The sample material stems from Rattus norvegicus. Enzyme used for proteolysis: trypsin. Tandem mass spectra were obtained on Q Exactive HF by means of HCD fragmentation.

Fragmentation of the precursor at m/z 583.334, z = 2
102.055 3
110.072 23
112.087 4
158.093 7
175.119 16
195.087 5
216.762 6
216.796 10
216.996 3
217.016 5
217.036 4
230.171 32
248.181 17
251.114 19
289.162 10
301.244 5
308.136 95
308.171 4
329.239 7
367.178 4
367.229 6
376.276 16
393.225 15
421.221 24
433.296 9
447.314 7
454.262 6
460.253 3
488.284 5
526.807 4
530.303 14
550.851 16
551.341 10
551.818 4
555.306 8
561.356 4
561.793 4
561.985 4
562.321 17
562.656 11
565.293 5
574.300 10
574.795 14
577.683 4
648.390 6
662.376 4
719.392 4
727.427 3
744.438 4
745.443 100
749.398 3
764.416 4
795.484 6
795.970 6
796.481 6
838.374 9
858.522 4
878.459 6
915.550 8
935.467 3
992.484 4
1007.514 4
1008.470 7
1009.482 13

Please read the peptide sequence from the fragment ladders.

Since the precursor at m/z 583.334 has charge 2+, its neutral mass is 1164.653 Da.

We read the y series from the C-terminus, starting from water plus a proton (19.018):
y1 376.276: +357.258 = K(+229.16)
y2 433.296: +57.020 = G
y3 561.356: +128.060 = Q
y4 648.390: +87.034 = S
y5 745.443: +97.053 = P
y6 858.522: +113.079 = L/I
y7 915.550: +57.028 = G
MH+ exceeds the last y ion by 250.11, corresponding to perhaps S + Y (order unknown)

b ladder, starting at 1.007 for a proton, read from the N-terminus:
b2 251.114: +250.107 = perhaps S + Y (order unknown)
b3 308.136: +57.022 = G
b4 421.221: +113.085 = L/I

The steps fix <gap 250.107>GLPSQGK[+229.1629], where a mass stands for residues that they leave open. Mass does not tell L from I, so L stands for either.

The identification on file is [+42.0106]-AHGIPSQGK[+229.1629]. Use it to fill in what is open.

Gap 250.107 -> [+42.0106]-AH (250.107)
Peptide mass: 1164.645 Da (calculated).

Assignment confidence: firm
Ions assigned: 110.072 -> imm. H, 195.087 -> internal-HG, 230.171 -> tag ion, 251.114 -> b2, 308.136 -> b3, 308.171 -> internal-HGI, 376.276 -> y1, 393.225 -> a4, 421.221 -> b4, 433.296 -> y2, 526.807 -> y8^2, 561.356 -> y3, 648.390 -> y4, 727.427 -> y5-18, 745.443 -> y5, 858.522 -> y6, 915.550 -> y7